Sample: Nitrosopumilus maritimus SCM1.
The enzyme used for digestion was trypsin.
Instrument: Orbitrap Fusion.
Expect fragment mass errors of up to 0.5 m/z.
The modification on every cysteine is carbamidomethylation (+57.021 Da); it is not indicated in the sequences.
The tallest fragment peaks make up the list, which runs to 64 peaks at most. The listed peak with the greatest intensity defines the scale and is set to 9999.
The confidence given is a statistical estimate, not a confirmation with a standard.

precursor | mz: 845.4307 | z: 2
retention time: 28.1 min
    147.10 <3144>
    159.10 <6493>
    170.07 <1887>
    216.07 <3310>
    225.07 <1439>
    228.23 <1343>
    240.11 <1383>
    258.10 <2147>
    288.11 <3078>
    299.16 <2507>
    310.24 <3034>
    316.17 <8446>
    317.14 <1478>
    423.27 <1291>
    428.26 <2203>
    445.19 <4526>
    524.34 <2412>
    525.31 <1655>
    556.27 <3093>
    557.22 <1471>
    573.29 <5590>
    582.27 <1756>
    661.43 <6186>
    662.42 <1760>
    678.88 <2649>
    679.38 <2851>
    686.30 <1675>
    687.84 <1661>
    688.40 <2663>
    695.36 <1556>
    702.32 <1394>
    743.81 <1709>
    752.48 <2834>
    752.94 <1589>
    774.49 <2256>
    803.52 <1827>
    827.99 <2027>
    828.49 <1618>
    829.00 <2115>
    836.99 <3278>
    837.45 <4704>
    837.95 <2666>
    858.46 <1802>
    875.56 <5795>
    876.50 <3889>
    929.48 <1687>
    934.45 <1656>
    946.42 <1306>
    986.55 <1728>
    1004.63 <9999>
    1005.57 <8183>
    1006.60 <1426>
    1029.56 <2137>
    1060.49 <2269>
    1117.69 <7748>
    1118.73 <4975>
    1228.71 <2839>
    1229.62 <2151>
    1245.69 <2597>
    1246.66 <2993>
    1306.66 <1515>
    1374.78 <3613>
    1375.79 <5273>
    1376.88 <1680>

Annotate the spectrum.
{"147.10": "y1", "310.24": "y2", "423.27": "y3", "524.34": "y4", "661.43": "y5", "774.49": "y6", "875.56": "y7", "1004.63": "y8", "1117.69": "y9", "1245.69": "y10", "1374.78": "y11", "687.84": "y11(2+)", "752.48": "y12(2+)", "316.17": "b2", "445.19": "b3", "573.29": "b4", "686.30": "b5", "1029.56": "b8", "986.55": "y8-H2O", "1228.71": "y10-NH3", "556.27": "b4-NH3", "288.11": "a2", "557.22": "b4-NH3 iso1", "662.42": "y5 iso1", "876.50": "y7 iso1", "1118.73": "y9 iso1", "1229.62": "y10-NH3 iso1"}

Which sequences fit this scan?
WEEQIETIHTLYK (99%)